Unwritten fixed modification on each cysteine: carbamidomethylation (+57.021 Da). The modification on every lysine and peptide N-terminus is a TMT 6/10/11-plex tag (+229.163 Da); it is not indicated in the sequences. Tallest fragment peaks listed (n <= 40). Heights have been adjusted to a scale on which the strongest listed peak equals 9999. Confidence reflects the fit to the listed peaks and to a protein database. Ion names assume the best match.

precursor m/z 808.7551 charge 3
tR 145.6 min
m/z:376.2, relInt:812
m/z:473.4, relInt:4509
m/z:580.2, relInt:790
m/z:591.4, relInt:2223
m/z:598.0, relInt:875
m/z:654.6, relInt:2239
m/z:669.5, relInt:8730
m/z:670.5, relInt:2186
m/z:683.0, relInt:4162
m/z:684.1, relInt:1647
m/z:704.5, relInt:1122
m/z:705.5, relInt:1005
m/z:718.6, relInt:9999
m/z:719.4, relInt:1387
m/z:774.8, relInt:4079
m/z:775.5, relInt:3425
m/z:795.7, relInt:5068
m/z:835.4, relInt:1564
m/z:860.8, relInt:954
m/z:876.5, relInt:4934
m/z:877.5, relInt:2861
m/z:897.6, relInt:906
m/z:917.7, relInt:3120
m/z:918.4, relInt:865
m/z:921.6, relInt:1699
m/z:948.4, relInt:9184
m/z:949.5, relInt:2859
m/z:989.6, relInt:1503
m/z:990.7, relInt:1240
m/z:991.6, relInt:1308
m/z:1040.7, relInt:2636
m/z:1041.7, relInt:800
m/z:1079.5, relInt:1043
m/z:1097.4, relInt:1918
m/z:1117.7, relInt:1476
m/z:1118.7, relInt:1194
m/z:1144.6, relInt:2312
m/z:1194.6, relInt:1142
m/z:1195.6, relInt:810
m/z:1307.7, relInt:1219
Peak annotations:
ion	m/z
y5	591.4
y6 +I	704.5
y8 +N[+0.9840]G	876.5
y9 +L	989.6
y11 +GA	1117.7
b7	1079.5
b8 +D	1194.6
b8++	598.0
b9 +I	1307.7
b9++	654.6
b10++ +G	683.0
b11++ +A	718.6
b12++ +L	774.8
b14++ +N[+0.9840]G	860.8
b15++ +I	917.7
b17++ +FV	1040.7
b18++ +L	1097.4
b6-H2O	948.4
y8 13C	877.5
b6-H2O 13C	949.5
y11 13C	1118.7
b8 13C	1195.6
Best match: EEADEYIDIGALN[+0.9840]GIFVLGR (85%)
Mods: deamidation on N13
Molecular formula: C106[13C]4H171N24[15N]O36
Theoretical neutral mass: 2423.2423 Da
Bond coverage: 10 of 19
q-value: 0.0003
Protein: ATP-citrate synthase (ACLY, P53396)
Location: 1046-1065
Organism: Homo sapiens
Precursor neutral mass: 2423.243 Da
Order taken from the database: E1-I7, N13-G14, F16-V17, G19-R20

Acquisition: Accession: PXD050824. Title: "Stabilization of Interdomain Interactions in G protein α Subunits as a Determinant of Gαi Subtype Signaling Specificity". Species of origin: Homo sapiens. The enzyme used for digestion was trypsin. Mass spectrometer: Orbitrap Fusion. Fragmentation method: CID. Fragment tolerance: 0.5 m/z.